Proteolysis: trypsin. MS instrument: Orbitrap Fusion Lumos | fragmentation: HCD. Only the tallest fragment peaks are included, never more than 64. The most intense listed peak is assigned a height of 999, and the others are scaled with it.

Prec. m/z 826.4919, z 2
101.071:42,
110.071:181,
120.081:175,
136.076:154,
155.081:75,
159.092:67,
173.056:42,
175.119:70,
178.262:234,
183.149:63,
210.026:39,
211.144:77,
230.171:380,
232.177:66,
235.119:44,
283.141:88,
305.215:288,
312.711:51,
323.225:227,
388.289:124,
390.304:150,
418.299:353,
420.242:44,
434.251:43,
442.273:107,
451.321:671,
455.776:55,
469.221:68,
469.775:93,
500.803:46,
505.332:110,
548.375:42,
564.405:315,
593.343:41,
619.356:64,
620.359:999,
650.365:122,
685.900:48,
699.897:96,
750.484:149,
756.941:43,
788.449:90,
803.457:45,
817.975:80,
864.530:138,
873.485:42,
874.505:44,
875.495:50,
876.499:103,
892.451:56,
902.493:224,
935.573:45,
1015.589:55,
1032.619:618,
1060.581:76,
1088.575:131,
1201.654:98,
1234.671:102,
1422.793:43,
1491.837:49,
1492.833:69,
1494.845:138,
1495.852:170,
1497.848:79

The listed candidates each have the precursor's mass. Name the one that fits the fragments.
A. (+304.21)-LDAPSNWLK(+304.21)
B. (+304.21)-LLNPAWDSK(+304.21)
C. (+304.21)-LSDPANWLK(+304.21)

Candidate C: (+304.21)-LSDPANWLK(+304.21). Looking at matched b and y ions, we get 10 for A, 4 for B and 14 for C.

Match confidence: 0.99
Assignments:
ion	m/z
imm(W)	159.092
int. PAN	283.141
intact tag	305.215
a_1+	390.304
b_1+	418.299
y_1+	451.321
int. PANW	469.221
b_2+	505.332
y_2+	564.405
b_3+	620.359
y_3+	750.484
b_5+	788.449
parent-NH3++	817.975
y_4+	864.530
b_6+	902.493
y_5+	935.573
y_6-NH3+	1015.589
y_6+	1032.619
a_7+	1060.581
b_7+	1088.575
b_8+	1201.654
y_8+	1234.671